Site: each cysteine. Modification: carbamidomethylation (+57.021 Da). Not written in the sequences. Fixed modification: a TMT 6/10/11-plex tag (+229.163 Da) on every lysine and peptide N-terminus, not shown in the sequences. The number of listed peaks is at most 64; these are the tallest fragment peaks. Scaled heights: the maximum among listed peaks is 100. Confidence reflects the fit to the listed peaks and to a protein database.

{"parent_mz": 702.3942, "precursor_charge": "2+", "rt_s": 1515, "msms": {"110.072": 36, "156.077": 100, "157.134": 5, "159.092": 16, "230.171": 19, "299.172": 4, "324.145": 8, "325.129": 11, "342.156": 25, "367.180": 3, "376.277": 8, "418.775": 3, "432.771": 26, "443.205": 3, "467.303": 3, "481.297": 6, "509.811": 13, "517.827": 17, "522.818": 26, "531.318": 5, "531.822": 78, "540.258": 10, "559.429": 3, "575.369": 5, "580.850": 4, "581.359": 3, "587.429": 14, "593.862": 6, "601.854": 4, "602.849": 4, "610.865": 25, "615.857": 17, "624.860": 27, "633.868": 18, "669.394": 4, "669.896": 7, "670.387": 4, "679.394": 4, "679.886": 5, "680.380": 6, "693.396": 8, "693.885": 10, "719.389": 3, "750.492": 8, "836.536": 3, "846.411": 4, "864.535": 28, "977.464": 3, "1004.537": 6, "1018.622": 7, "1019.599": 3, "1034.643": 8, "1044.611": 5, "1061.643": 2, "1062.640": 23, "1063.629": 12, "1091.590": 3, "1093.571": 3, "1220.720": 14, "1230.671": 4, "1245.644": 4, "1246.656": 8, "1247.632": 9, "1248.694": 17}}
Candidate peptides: {"KYNPTWH": "99%"}
PTMs: only the fixed ones | Elemental formula: C61[13C]8H100N14[15N]2O15 | Calculated monoisotopic mass: 1402.7763 Da | Mass error: -1.8 ppm | Intensity explained: 61% | Bond coverage: 6 of 6 | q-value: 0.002 | Measured neutral mass: 1402.774 Da | Specificity: one end was not made by the enzyme
Fragment annotation:
156.077: y1
531.822: b5++
110.072: imm(H)
864.535: b3
624.860: b6++
522.818: b5-H2O++
342.156: y2
1062.640: b5
230.171: cleaved tag
615.857: b6-H2O++
159.092: imm(W)
587.429: b1
693.885: parent-NH3++
540.258: y4
693.396: parent-H2O++
750.492: b2
324.145: y2-H2O
1034.643: a5
481.297: b4++
836.536: a3
559.429: a1
443.205: y3

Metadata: Sample from Mus musculus. Experimental condition: material: brain; tmt mix: wobbler and wild type; fraction: 5. Proteolytic enzyme: trypsin. Acquired on Q Exactive.